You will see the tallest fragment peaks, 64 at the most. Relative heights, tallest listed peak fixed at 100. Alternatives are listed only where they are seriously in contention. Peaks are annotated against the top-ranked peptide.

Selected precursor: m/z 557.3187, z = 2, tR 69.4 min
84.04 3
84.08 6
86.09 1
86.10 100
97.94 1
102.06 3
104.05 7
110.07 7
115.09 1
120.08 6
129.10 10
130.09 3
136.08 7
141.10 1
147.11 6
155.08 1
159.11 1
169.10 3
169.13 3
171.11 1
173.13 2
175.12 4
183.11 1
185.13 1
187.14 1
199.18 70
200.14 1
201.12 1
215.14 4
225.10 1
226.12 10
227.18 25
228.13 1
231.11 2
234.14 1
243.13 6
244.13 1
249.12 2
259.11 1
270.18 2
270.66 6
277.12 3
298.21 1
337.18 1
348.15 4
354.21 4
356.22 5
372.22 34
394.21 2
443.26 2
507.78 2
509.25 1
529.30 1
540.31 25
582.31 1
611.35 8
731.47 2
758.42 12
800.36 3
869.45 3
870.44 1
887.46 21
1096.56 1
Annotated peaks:
m/z 84.04: imm(E-H2O)
m/z 84.08: imm(K-NH3)
m/z 86.10: imm(L/I)
m/z 102.06: imm(E)
m/z 120.08: imm(F)
m/z 129.10: y1-H2O
m/z 130.09: y1-NH3
m/z 141.10: int. AP-CO
m/z 147.11: y1
m/z 169.10: int. AP
m/z 199.18: a2
m/z 215.14: int. IE-CO
m/z 226.12: int. PQ
m/z 227.18: b2
m/z 243.13: int. IE
m/z 249.12: int. EF-CO
m/z 259.11: int. EF-H2O
m/z 270.66: y5^2
m/z 277.12: int. EF
m/z 337.18: int. APAP
m/z 348.15: int. EFA
m/z 354.21: y3-H2O
m/z 356.22: b3
m/z 372.22: y3
m/z 394.21: int. PAPQ
m/z 443.26: y4
m/z 540.31: y5
m/z 611.35: y6
m/z 758.42: y7
m/z 869.45: y8-H2O
m/z 887.46: y8
Leading candidate: LIEFAPAPQK (99%)
Formula: C53H84N12O14
Calculated mass: 1112.6230 Da
Mass error: -0.1 ppm
Matched intensity: 86%
Backbone bonds with an ion: 7 of 9
Protein: UTP--glucose-1-phosphate uridylyltransferase (NEMVEDRAFT_v1g178554, A7RIW3)
Position in protein: 35-44
Protein's organism: Nematostella vectensis
Order taken from the database: P8-Q9

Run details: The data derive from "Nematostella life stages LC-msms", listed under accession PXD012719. The sample comes from Nematostella vectensis. Protein cleavage by trypsin. Run on Q Exactive, fragmented with HCD.